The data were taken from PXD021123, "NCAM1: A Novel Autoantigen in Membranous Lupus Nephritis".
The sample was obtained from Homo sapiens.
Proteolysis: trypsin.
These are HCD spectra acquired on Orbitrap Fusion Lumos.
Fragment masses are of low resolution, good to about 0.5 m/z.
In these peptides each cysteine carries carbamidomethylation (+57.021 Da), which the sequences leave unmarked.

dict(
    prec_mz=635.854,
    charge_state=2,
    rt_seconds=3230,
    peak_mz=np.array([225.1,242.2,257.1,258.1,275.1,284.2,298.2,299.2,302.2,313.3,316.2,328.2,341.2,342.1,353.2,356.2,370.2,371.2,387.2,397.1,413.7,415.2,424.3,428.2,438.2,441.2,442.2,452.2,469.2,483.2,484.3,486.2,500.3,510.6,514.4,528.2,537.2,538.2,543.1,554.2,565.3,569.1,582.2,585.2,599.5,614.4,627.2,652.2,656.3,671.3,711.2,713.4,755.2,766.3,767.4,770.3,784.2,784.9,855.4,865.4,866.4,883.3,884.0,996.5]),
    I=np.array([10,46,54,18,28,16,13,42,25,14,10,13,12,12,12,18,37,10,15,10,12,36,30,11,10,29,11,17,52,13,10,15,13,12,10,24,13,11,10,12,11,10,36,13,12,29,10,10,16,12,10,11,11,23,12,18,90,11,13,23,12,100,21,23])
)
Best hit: LGQAVLSDVLQAG (0.99)
Chemical formula: C55H95N15O19; Theoretical neutral mass: 1269.6929 Da; Share of listed intensity explained: 46%; Bond coverage: 7 of 12; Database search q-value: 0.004; Termini: one end was not made by the enzyme
Peak identities: 883.3 b9, 784.2 b8, 257.1 y3-H2O, 469.2 b5, 299.2 b3, 370.2 b4, 582.2 b6, 441.2 a5, 275.1 y3, 865.4 b9-H2O, 766.3 b8-H2O, 996.5 b10, 452.2 b5-NH3, 353.2 b4-NH3, 767.4 b8-H2O M+1, 565.3 b6-NH3, 371.2 b4 M+1